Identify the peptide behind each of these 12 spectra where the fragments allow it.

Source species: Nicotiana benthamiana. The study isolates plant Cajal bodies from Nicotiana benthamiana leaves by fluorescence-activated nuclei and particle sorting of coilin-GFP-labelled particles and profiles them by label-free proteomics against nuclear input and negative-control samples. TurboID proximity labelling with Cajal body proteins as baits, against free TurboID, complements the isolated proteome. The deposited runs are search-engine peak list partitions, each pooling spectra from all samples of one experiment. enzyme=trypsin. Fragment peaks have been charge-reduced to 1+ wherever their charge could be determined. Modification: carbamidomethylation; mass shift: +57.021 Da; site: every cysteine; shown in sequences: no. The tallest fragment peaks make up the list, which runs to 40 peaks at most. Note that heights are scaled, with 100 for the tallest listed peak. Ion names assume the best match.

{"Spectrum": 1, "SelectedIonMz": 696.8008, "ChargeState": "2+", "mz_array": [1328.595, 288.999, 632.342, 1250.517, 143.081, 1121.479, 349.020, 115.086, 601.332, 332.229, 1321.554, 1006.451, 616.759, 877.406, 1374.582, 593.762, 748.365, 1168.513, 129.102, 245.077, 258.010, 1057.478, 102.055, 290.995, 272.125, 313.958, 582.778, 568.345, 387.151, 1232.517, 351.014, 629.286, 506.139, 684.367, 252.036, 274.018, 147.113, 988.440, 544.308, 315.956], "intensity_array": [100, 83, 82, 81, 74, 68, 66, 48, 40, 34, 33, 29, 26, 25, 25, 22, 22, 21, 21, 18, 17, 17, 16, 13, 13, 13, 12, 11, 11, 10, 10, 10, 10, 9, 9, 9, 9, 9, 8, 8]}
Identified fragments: 147.113 y1 +K | 332.229 y3 +GK | 544.308 y5 +PD | 601.332 y6 +G | 748.365 y7 +M(+15.99) | 877.406 y8 +E | 1006.451 y9 +E | 1121.479 y10 +D | 1250.517 y11 +E | 1321.554 y12 +A | 143.081 b2 +AA | 272.125 b3 +E | 387.151 b4 +D | 129.102 y1-H2O | 684.367 y7-CH4SO | 988.440 y9-H2O | 1057.478 y10-CH4SO | 1232.517 y11-H2O | 616.759 y11-H2O²⁺ | 115.086 a2 | 245.077 ED internal | 102.055 imm. E
Putative peptide: AAEDEEM(+15.99)GPDGKK (prob. 99%)
Calculated monoisotopic mass: 1391.5875 Da | Explained intensity: 54%

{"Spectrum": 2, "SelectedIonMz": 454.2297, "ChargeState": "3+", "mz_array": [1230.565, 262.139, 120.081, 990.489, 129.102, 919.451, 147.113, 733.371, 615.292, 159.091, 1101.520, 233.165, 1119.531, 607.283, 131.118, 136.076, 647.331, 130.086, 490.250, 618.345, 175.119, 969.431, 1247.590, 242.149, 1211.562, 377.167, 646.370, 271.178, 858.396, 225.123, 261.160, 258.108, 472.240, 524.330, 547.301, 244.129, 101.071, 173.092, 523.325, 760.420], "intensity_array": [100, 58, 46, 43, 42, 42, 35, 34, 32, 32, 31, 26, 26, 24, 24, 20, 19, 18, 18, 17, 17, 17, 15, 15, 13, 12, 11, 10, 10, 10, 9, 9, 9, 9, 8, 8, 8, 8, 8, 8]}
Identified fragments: 147.113 y1 +K | 262.139 y2 +D | 377.167 y3 +D | 490.250 y4 +L | 618.345 y5 +K | 733.371 y6 +D | 919.451 y7 +W | 990.489 y8 +A | 1119.531 y9 +E | 1247.590 y10 +Q | 242.149 b2 +IQ | 129.102 y1-H2O | 130.086 y1-NH3 | 244.129 y2-H2O | 472.240 y4-H2O | 1101.520 y9-H2O | 1230.565 y10-NH3 | 615.292 y10-H2O²⁺ | 225.123 b2-NH3 | 258.108 QE internal | 101.071 imm. Q | 159.091 imm. W
Putative peptide: IQEAWDKLDDK (prob. 99%)
Calculated monoisotopic mass: 1359.6670 Da | Explained intensity: 68%

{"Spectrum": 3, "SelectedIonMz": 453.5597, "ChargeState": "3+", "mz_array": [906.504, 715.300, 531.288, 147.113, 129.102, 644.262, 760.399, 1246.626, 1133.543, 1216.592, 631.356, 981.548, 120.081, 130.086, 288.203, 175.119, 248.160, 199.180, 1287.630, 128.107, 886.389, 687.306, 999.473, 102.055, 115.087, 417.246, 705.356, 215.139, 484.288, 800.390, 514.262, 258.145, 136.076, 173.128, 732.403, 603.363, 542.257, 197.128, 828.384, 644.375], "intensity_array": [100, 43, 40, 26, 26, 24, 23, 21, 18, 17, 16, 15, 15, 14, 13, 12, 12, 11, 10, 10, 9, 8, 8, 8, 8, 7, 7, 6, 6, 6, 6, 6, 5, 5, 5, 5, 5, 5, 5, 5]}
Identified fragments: 175.119 y1 +R | 288.203 y2 +I | 417.246 y3 +E | 531.288 y4 +N | 644.375 y5 +L | 1216.592 y10 | 1287.630 y11 +A | 644.262 b6 | 715.300 b7 +A | 828.384 b8 +L | 514.262 y4-NH3 | 115.087 a2 | 687.306 a7 | 800.390 a8 | 102.055 imm. E
Putative peptide: AADRDDALNEIR (prob. 99%)
Calculated monoisotopic mass: 1357.6586 Da | Explained intensity: 36%

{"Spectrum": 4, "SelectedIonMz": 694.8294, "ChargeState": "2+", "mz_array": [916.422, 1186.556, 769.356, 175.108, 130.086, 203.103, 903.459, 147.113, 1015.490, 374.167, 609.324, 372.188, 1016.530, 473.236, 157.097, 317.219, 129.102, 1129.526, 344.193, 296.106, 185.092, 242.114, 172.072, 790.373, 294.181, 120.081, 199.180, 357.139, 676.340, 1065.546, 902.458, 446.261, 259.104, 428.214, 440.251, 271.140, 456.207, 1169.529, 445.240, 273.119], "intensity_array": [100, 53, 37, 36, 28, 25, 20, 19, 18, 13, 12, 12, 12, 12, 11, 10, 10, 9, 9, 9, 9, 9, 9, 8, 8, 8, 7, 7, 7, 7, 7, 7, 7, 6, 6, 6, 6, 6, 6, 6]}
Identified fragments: 147.113 y1 +K | 317.219 y3 +AV | 446.261 y4 +E | 609.324 y5 +Y | 769.356 y6 +C | 916.422 y7 +F | 1015.490 y8 +V | 1129.526 y9 +N | 1186.556 y10 +G | 203.103 b2 +TT | 374.167 b4 +GN | 473.236 b5 +V | 129.102 y1-H2O | 130.086 y1-NH3 | 1169.529 y10-NH3 | 185.092 b2-H2O | 242.114 b3-H2O | 357.139 b4-NH3 | 456.207 b5-NH3 | 175.108 a2 | 445.240 a5 | 172.072 GN internal | 271.140 GNV internal | 273.119 TGN internal | 372.188 TGNV internal | 120.081 imm. F
Putative peptide: TTGNVFCYEAVK (prob. 99%)
Calculated monoisotopic mass: 1387.6442 Da | Explained intensity: 79%

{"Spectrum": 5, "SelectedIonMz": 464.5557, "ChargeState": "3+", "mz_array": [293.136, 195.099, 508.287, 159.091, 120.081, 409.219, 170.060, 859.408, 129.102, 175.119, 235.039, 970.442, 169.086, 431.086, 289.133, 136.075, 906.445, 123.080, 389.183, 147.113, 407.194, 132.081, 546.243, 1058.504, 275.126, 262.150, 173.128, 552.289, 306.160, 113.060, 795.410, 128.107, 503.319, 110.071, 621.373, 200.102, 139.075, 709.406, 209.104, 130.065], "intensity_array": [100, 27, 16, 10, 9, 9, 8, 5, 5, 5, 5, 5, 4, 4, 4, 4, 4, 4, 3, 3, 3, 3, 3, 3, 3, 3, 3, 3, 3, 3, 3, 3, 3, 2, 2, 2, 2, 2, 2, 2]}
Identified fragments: 175.119 y1 +R | 262.150 y2 +S | 546.243 y4 +M(+15.99)H | 859.408 y7 +AEL | 1058.504 y9 +AQ | 795.410 y7-CH4SO | 970.442 y8-NH3 | 306.160 a2 | 110.071 imm. H | 120.081 imm. F | 159.091 imm. W
Putative peptide: WFAQAELM(+15.99)HSR (prob. 99%)
Calculated monoisotopic mass: 1390.6452 Da | Explained intensity: 18%

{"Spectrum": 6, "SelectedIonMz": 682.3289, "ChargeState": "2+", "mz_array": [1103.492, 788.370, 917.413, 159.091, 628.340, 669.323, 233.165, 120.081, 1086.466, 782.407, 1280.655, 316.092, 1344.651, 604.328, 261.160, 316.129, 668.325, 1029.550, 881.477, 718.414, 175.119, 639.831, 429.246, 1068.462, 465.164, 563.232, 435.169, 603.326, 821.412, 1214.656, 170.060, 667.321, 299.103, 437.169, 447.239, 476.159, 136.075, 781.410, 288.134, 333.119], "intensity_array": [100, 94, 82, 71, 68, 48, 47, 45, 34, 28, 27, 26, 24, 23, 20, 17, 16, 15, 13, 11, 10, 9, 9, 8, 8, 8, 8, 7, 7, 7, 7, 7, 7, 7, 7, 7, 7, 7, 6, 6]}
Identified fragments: 175.119 y1 +R | 628.340 y5 | 788.370 y6 +C | 917.413 y7 +E | 1103.492 y8 +W | 261.160 b2 +FL | 447.239 b3 +W | 1086.466 y8-NH3 | 233.165 a2 | 288.134 WE-CO internal | 316.129 WE internal | 476.159 WEC internal | 120.081 imm. F | 159.091 imm. W
Putative peptide: FLWECPENLR (prob. 99%)
Calculated monoisotopic mass: 1362.6391 Da | Explained intensity: 63%

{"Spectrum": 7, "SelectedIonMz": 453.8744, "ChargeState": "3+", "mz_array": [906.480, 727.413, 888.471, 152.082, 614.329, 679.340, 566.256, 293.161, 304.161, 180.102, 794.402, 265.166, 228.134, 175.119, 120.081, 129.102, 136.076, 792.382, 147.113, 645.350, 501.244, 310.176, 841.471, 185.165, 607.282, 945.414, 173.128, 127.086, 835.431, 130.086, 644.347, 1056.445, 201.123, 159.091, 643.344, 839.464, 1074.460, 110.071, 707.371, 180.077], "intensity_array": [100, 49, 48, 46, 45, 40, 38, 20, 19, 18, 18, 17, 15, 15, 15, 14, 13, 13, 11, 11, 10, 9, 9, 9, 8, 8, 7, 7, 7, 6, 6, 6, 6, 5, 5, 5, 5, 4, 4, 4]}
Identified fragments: 175.119 y1 +R | 945.414 y7 | 1074.460 y8 +E | 1056.445 y8-H2O | 110.071 imm. H | 120.081 imm. F | 159.091 imm. W
Putative peptide: VWEFDQDHQR (prob. 75%)

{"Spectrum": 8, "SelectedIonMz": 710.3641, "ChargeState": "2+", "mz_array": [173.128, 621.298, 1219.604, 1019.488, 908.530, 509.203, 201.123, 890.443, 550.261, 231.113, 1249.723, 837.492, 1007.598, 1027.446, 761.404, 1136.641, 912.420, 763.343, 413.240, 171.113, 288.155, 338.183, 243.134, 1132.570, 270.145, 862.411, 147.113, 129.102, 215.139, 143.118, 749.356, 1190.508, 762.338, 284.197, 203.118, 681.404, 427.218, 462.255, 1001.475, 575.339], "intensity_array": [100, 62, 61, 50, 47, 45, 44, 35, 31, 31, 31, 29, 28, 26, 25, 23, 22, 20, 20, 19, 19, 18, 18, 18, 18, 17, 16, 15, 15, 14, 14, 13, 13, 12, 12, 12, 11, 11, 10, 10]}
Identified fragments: 147.113 y1 +K | 462.255 y4 +TDV | 575.339 y5 +L | 761.404 y7 +GE | 890.443 y8 +E | 1019.488 y9 +E | 1132.570 y10 +L | 1219.604 y11 +S | 201.123 b2 +SI | 288.155 b3 +S | 129.102 y1-H2O | 1001.475 y9-H2O | 270.145 b3-H2O | 173.128 a2 | 215.139 LT internal | 243.134 LE internal
Putative peptide: SISLEEGELTDVK (prob. 99%)
Calculated monoisotopic mass: 1418.7141 Da | Explained intensity: 45% | Protein match: Nuclear pore complex protein Nup160a (NbNup160a, W6JPR1)

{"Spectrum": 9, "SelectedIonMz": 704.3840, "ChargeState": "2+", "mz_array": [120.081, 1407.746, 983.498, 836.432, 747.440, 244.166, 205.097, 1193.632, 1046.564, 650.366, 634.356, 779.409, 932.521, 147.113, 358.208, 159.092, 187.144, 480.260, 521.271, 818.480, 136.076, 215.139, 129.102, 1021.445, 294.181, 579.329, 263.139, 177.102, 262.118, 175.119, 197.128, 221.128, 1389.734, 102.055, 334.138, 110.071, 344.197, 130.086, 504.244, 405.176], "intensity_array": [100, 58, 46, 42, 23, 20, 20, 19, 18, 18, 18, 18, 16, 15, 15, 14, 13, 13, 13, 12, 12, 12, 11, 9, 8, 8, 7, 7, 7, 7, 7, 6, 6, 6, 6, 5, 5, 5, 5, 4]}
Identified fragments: 147.113 y1 +K | 244.166 y2 +P | 358.208 y3 +N | 521.271 y4 +Y | 634.356 y5 +L | 747.440 y6 +L | 818.480 y7 +A | 932.521 y8 +N | 1046.564 y9 +N | 1193.632 y10 +F | 215.139 b2 +LT | 129.102 y1-H2O | 130.086 y1-NH3 | 504.244 y4-NH3 | 197.128 b2-H2O | 344.197 b3-H2O | 187.144 a2 | 262.118 FN internal | 120.081 imm. F | 136.076 imm. Y
Putative peptide: LTFNNALLYNPK (prob. 50%); or LTFNNAIIYNPK (prob. 50%)
The sequence fits with Ile and with Leu.

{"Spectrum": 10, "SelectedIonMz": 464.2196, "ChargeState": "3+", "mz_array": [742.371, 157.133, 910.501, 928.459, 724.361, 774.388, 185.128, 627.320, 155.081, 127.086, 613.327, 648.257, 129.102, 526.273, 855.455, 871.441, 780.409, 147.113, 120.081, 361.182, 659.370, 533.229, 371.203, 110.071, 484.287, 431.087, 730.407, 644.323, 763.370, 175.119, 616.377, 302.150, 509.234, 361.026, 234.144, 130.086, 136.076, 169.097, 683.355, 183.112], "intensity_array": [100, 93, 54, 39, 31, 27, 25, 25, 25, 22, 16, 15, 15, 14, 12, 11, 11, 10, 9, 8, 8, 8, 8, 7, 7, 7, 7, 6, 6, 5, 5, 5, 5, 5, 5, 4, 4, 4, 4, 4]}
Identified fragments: 175.119 y1 +R | 361.182 y3 +GE | 533.229 y5 +GD | 648.257 y6 +D | 644.323 b6
Putative peptide: LKDETGVDGDGER (prob. 90%)
Calculated monoisotopic mass: 1389.6372 Da | Explained intensity: 7% | Protein match: RNA helicase (LOC107814777, A0A1S4C3M1)

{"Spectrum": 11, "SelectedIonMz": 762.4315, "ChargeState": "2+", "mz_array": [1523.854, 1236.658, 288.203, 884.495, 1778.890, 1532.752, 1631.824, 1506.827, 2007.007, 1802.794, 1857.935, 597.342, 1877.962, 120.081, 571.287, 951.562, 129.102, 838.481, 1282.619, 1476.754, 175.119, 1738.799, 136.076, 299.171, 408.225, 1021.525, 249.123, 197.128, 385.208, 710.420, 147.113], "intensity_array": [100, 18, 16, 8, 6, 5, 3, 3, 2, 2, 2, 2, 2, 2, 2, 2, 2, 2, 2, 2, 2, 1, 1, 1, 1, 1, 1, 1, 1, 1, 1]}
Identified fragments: 175.119 y1 +R | 288.203 y2 +L | 884.495 y7 | 299.171 b3 +NAL | 1236.658 b11 | 1523.854 parent
Putative peptide: NALLIDVRPEDLR (prob. 90%)
Calculated monoisotopic mass: 1522.8467 Da | Explained intensity: 74%

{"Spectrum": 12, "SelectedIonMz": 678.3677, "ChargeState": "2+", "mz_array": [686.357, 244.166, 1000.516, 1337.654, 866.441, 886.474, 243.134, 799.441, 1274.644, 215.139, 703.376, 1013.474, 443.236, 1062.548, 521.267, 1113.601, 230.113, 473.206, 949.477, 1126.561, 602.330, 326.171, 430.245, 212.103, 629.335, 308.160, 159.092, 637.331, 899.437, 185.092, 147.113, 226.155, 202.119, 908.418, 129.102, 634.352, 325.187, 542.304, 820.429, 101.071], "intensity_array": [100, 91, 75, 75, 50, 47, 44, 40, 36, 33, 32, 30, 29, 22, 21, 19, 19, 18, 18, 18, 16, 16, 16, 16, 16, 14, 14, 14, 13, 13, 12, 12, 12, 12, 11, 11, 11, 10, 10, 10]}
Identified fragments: 443.236 y5 | 542.304 y6 +V | 629.335 y7 +S | 686.357 y8 +G | 799.441 y9 +L | 886.474 y10 +S | 1000.516 y11 +N | 1113.601 y12 +I | 243.134 b2 +EL | 215.139 a2 | 212.103 GGP internal
Putative peptide: ELINSLGSVGGPGR (prob. 99%)
Calculated monoisotopic mass: 1354.7205 Da | Explained intensity: 40%